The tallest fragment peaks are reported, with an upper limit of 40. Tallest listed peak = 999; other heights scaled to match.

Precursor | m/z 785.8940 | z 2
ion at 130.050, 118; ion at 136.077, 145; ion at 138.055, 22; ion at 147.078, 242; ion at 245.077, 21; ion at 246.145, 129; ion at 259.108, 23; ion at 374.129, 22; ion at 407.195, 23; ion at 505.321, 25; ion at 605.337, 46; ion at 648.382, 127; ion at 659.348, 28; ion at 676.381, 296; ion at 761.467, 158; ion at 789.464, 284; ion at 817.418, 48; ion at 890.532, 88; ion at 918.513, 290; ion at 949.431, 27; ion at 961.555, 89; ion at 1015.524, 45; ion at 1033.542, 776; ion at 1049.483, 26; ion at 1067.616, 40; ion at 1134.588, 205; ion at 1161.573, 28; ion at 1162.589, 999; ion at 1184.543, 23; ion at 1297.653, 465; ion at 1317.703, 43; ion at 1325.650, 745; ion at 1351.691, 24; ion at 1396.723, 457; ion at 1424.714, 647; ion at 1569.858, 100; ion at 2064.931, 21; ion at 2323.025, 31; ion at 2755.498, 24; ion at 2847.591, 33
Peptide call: LRTYAAIEDEYVQ (prob. 0.99)
Modified residues: none
Mass error: +3.8 ppm
Share of listed intensity explained: 90%
Cleavages seen: 8 of 12
Species: Homo sapiens
Observed mass: 1569.773 Da
Fragment annotation:
ion at 130.050, 118 <y1-NH3>; ion at 136.077, 145 <imm. Y>; ion at 138.055, 22 <?>; ion at 147.078, 242 <y1>; ion at 245.077, 21 <internal ED>; ion at 246.145, 129 <y2>; ion at 259.108, 23 <?>; ion at 374.129, 22 <?>; ion at 407.195, 23 <internal TYAA>; ion at 505.321, 25 <?>; ion at 605.337, 46 <b5>; ion at 648.382, 127 <a6>; ion at 659.348, 28 <b6-NH3>; ion at 676.381, 296 <b6>; ion at 761.467, 158 <a7>; ion at 789.464, 284 <b7>; ion at 817.418, 48 <?>; ion at 890.532, 88 <?>; ion at 918.513, 290 <b8>; ion at 949.431, 27 <y8-NH3>; ion at 961.555, 89 <?>; ion at 1015.524, 45 <b9-H2O>; ion at 1033.542, 776 <b9>; ion at 1049.483, 26 <?>; ion at 1067.616, 40 <?>; ion at 1134.588, 205 <a10>; ion at 1161.573, 28 <?>; ion at 1162.589, 999 <b10>; ion at 1184.543, 23 <?>; ion at 1297.653, 465 <a11>; ion at 1317.703, 43 <?>; ion at 1325.650, 745 <b11>; ion at 1351.691, 24 <?>; ion at 1396.723, 457 <a12>; ion at 1424.714, 647 <b12>; ion at 1569.858, 100 <?>; ion at 2064.931, 21 <?>; ion at 2323.025, 31 <?>; ion at 2755.498, 24 <?>; ion at 2847.591, 33 <?>

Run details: The sample material stems from Homo sapiens. Conditions of this sample: run type: fraction series; strain: IHW09063; material: HLA-homozygous B lymphoblastoid cells; medium: RPMI with 15% fetal bovine serum and sodium pyruvate; extract: HLA-DQ-bound peptides (SPVL3 antibody affinity eluate); fraction: RP-HPLC fraction 21. There was no protease digestion in this experiment. Mass spectrometer used: TripleTOF 5600.